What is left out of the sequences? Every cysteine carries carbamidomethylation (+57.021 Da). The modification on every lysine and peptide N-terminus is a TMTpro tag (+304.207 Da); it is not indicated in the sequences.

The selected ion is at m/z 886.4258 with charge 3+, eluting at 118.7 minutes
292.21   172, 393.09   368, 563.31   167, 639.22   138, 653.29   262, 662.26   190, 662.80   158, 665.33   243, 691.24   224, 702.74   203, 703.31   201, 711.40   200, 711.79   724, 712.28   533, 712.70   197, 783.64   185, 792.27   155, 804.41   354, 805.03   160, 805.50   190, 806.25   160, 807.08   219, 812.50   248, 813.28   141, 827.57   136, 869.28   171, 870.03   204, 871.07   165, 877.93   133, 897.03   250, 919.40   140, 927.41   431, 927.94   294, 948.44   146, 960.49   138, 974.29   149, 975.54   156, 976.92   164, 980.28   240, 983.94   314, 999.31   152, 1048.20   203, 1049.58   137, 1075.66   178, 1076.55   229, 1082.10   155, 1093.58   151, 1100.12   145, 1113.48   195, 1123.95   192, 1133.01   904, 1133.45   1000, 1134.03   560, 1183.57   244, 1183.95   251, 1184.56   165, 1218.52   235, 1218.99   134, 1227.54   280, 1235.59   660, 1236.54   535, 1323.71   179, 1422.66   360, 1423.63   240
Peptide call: STCSGDSGGPLVCDGVLQGITSW
Probability correct: 0.99
PTMs: only the fixed ones | Calculated monoisotopic mass: 2656.2434 Da | Share of listed intensity explained: 48% | Backbone bonds with an ion: 15 of 22 | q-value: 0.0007 | Precursor neutral mass: 2656.256 Da | Residues whose order the peaks leave open: S1-C3, S4-S7, P10-L11
Ions assigned: 292.21 (y2); 393.09 (y3); 563.31 (y5); 691.24 (y6); 804.41 (y7); 960.49 (y9); 1075.66 (y10); 1235.59 (y11); 653.29 (b3); 999.31 (b7); 1113.48 (b9); 1323.71 (b11); 662.26 (b11++); 1422.66 (b12); 711.79 (b12++); 877.93 (b15++); 927.41 (b16++); 983.94 (b17++); 1048.20 (b18++); 1076.55 (b19++); 1133.45 (b20++); 1183.57 (b21++); 1227.54 (b22++); 1236.54 (y11 iso1); 1423.63 (b12 iso1)

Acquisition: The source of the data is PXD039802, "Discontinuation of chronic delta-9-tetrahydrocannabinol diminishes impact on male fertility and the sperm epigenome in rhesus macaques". Taxon: Macaca mulatta. Experimental condition: run type: fraction series; material: seminal fluid; mixed conditions: pre-THC, moderate THC, heavy THC and post-discontinuation samples plus pooled reference. Proteins were digested with trypsin. Run on Orbitrap Fusion. Low-resolution MS/MS; allow 0.5 m/z on fragment masses.